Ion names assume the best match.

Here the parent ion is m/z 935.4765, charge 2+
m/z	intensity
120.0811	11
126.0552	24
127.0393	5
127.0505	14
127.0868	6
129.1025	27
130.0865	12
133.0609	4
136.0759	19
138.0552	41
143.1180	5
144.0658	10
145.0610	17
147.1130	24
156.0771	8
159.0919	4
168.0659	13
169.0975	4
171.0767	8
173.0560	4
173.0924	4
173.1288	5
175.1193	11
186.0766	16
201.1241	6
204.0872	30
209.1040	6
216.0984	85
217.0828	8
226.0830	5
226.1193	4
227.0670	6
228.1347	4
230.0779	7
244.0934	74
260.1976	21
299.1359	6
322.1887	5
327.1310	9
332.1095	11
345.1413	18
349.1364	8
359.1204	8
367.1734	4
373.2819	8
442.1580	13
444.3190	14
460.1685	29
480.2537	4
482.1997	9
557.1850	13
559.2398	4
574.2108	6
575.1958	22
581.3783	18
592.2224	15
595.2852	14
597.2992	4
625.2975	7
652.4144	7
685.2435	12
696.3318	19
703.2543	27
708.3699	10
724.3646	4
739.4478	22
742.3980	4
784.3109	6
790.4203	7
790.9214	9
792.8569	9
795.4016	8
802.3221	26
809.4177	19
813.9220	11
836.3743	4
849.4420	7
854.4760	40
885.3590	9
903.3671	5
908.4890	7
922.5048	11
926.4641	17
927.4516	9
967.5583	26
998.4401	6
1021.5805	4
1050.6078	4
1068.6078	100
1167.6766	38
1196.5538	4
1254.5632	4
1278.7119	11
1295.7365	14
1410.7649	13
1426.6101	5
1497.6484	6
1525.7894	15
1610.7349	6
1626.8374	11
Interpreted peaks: 147.1130 [y(1)], 260.1976 [y(2)], 373.2819 [y(3)], 444.3190 [y(4)], 581.3783 [y(5)], 652.4144 [y(6)], 739.4478 [y(7)], 854.4760 [y(8)], 967.5583 [y(9)], 1068.6078 [y(10)], 1167.6766 [y(11)], 1295.7365 [y(12)], 1410.7649 [y(13)], 1525.7894 [y(14)], 1626.8374 [y(15)], 813.9220 [y(15)^2], 849.4420 [y(16)^2], 173.0560 [b(1)], 244.0934 [b(2)], 345.1413 [b(3)], 460.1685 [b(4)], 575.1958 [b(5)], 703.2543 [b(6)], 802.3221 [b(7)], 903.3671 [b(8)], 1426.6101 [b(13)], 1497.6484 [b(14)], 1610.7349 [b(15)], 129.1025 [y(1)-H2O], 130.0865 [y(1)-NH3], 1278.7119 [y(12)-NH3], 226.0830 [b(2)-H2O], 327.1310 [b(3)-H2O], 442.1580 [b(4)-H2O], 557.1850 [b(5)-H2O], 685.2435 [b(6)-H2O], 784.3109 [b(7)-H2O], 885.3590 [b(8)-H2O], 998.4401 [b(9)-H2O], 145.0610 [a(1)], 216.0984 [a(2)], 926.4641 [precursor-H2O^2], 173.0924 [AT internal], 173.1288 [VT-CO internal], 201.1241 [VT internal], 209.1040 [AH internal], 217.0828 [TD internal], 228.1347 [QV internal], 322.1887 [HAI internal], 332.1095 [TDD internal], 359.1204 [DDQ internal], 367.1734 [SAHA internal]
Putative IDs:
- (+57.02)-DATDDQVTIDSAHAILK (confidence 75%)
- D(+57.02)ATDDQVTIDSAHAILK (confidence 15%)
Observed mass: 1868.938 Da

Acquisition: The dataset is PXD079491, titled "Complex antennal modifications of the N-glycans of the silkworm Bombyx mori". Taxonomy: Bombyx mori. Sample details: extract: HILIC glycopeptide enrichment, trypsin in-solution digest. Protease used: trypsin. MS instrument: Q Exactive HF | fragmentation: HCD.